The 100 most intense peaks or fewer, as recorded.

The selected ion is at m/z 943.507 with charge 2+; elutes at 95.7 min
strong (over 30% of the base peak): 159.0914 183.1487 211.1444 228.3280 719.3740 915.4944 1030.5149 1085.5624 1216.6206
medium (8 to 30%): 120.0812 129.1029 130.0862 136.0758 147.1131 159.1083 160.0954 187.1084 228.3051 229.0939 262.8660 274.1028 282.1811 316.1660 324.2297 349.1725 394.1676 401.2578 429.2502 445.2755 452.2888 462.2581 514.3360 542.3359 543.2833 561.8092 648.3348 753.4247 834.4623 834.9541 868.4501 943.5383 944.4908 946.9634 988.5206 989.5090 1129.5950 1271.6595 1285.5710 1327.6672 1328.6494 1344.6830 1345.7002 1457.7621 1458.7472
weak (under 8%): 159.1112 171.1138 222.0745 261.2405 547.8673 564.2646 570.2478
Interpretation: FAPLLQSADPVVWISDK
Confidence in the match: almost certain, 99%
PTMs: none; Bonds covered: 10 of 16; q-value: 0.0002
Ion assignments: 147.1131 y1; 349.1725 y3; 462.2581 y4; 648.3348 y5; 1129.5950 y10; 1216.6206 y11; 1344.6830 y12; 1457.7621 y13; 834.4623 y15^2; 316.1660 b3; 429.2502 b4; 542.3359 b5; 129.1029 y1-H2O; 130.0862 y1-NH3; 1327.6672 y12-NH3; 401.2578 a4; 514.3360 a5; 274.1028 internal SAD; 282.1811 internal APL; 324.2297 internal PLL; 452.2888 internal PLLQ; 120.0812 imm(F); 159.0914 imm(W); 160.0954 imm(W) iso1

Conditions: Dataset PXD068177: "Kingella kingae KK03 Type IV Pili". Species: Kingella kingae PYKK081. Experimental condition: strain: KK03; genotype: wild type; material: purified type IV pili; medium: chocolate agar. Proteolytic enzyme: trypsin. Source instrument: Orbitrap Exploris 480.